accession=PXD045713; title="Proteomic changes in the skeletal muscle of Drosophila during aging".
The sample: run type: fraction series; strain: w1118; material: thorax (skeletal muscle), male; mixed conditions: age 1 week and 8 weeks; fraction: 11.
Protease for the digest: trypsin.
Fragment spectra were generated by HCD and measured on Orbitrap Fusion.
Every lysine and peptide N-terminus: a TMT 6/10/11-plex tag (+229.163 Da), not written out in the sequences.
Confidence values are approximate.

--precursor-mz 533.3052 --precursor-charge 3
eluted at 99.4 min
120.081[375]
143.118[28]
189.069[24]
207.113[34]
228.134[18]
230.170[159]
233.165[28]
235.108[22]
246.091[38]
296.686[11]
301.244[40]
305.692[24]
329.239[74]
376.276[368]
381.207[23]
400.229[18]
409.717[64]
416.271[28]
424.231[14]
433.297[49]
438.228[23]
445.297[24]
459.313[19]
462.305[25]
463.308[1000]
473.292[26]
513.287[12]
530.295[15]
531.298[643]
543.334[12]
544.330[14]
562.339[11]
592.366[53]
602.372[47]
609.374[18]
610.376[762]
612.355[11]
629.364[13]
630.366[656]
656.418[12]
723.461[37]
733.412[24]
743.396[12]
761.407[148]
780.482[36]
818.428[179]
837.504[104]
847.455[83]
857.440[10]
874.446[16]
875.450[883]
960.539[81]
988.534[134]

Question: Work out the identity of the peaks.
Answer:
m/z 120.081: imm. F
m/z 189.069: internal MG
m/z 207.113: internal FS-28
m/z 228.134: internal GGL
m/z 230.170: whole tag
m/z 235.108: internal FS
m/z 246.091: internal MGG
m/z 296.686: y3-18(2+)
m/z 301.244: a1
m/z 305.692: y3(2+)
m/z 329.239: b1
m/z 376.276: y1
m/z 416.271: b2
m/z 445.297: y2-18
m/z 463.308: y2
m/z 513.287: b3-18
m/z 531.298: b3
m/z 592.366: y3-18
m/z 602.372: a4
m/z 610.376: y3
m/z 612.355: b4-18
m/z 630.366: b4
m/z 723.461: y4
m/z 733.412: a5
m/z 743.396: b5-18
m/z 761.407: b5
m/z 780.482: y5
m/z 818.428: b6
m/z 837.504: y6
m/z 847.455: a7
m/z 857.440: b7-18
m/z 875.450: b7
m/z 960.539: a8
m/z 988.534: b8

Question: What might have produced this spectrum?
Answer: VSDVMGGLFSK (prob. 99%)

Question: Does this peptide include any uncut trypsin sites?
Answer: None.

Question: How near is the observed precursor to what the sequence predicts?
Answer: The computed m/z is 533.3056; the error is therefore -0.8 ppm.